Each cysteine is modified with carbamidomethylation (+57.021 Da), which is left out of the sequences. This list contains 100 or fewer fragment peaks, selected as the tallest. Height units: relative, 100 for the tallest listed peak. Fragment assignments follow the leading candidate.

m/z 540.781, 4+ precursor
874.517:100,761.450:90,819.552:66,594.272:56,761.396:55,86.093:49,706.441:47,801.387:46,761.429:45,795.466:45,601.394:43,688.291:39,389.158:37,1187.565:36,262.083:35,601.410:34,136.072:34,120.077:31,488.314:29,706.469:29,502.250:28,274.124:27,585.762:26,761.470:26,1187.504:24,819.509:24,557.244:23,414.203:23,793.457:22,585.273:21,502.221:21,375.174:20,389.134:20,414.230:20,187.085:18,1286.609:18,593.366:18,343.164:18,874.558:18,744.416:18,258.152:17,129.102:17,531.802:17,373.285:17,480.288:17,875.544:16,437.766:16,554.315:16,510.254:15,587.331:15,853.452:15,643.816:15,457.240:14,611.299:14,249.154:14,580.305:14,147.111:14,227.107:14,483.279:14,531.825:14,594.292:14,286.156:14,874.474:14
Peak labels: {"y1": 147.111, "y3": 373.285, "y4": 488.314, "y5": 601.394, "y6": 761.429, "y7": 874.517, "y7++": 437.766, "b5": 688.291, "b6": 801.387, "b10++": 594.272, "b11": 1286.609, "b11++": 643.816, "y1-H2O": 129.102, "y6-NH3": 744.416, "b9-NH3++": 557.244, "b10-H2O++": 585.273, "b10-NH3++": 585.762}
Top candidate: IYHCNINSQGVICLDILK
Match probability: 99%
Molecular formula: C94H154N26O28S2
Share of listed intensity explained: 32%
Backbone bonds with an ion: 9 of 17
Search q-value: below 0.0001
Measured neutral mass: 2159.095 Da

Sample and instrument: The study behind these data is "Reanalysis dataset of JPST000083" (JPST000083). Sample from Homo sapiens. Sample conditions: strain: 414C2 induced pluripotent stem cell line; material: cells. The proteins were cleaved with trypsin. The mass spectrometer used for acquisition was TripleTOF 5600.